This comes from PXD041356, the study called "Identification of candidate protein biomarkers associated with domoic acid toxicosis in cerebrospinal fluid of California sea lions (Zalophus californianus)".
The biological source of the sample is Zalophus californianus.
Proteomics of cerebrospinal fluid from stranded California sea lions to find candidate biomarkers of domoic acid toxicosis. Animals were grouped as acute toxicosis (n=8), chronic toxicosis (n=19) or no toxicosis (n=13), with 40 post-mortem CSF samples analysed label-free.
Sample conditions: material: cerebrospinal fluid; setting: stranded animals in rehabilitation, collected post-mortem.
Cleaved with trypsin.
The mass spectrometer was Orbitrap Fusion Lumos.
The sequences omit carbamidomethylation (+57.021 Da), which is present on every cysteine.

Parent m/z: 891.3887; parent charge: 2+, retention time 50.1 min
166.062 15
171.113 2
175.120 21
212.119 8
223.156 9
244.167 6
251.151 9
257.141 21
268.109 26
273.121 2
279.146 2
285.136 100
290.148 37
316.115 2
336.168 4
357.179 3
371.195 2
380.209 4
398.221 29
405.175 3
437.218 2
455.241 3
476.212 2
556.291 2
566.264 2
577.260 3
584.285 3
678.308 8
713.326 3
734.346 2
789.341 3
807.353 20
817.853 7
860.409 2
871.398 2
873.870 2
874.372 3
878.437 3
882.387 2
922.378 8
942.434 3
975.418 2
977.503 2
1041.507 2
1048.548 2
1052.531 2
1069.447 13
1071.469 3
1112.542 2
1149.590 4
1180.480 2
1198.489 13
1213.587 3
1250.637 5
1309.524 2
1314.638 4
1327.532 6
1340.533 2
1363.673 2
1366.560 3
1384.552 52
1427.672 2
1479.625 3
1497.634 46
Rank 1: FHLGEEFDETTADDR
Estimated probability: 0.99
Also possible: n/a
Share of listed intensity explained: 79%; Protein's organism: Zalophus californianus; Residues whose order the peaks leave open: none
Peak identities: 171.113: internal LG, 175.120: y1, 223.156: internal HL-CO, 251.151: internal HL, 257.141: a2, 273.121: y2-NH3, 285.136: b2, 290.148: y2, 316.115: internal GEE, 380.209: b3-H2O, 398.221: b3, 405.175: y3, 437.218: internal HLGE, 455.241: b4, 476.212: y4, 556.291: a5, 577.260: y5, 584.285: b5, 678.308: y6, 713.326: b6, 789.341: y7-H2O, 807.353: y7, 817.853: y14²⁺, 882.387: parent-H2O²⁺, 922.378: y8, 975.418: b8, 1069.447: y9, 1180.480: y10-H2O, 1198.489: y10, 1309.524: y11-H2O, 1327.532: y11, 1384.552: y12, 1479.625: y13-H2O, 1497.634: y13